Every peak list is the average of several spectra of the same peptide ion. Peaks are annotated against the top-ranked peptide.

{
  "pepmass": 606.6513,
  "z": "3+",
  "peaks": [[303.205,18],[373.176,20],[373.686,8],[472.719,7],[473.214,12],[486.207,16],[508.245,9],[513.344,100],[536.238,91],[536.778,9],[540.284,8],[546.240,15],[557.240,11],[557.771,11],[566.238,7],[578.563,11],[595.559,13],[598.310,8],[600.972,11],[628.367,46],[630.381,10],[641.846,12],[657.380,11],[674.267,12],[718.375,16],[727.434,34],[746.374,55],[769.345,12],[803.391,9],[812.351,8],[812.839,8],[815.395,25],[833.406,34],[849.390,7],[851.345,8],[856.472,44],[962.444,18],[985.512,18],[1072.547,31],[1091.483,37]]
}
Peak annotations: 303.205 y2+ | 373.176 b3+ | 373.686 b6++ | 472.719 b8-H2O++ | 473.214 b8-NH3++ | 508.245 a4+ | 513.344 y4+ | 536.238 b4+ | 536.778 y9++ | 546.240 b9++ | 600.972 parent-NH3+++ | 628.367 y5+ | 641.846 y11++ | 718.375 a6+ | 727.434 y6+ | 746.374 b6+ | 815.395 b7-H2O+ | 833.406 b7+ | 856.472 y7+ | 962.444 b8+ | 985.512 y8+ | 1072.547 y9+ | 1091.483 b9+
Peptide: RSEYPLSEEVDPIKR
Confidence in the match: very strong, 99%
Next best: nothing close
Modified residues: none | Theoretical neutral mass: 1816.9319 Da | Matched intensity: 80% | Cleavages seen: 9 of 14

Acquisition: The biological material was derived from Zea mays. Fragmentation was carried out by CID.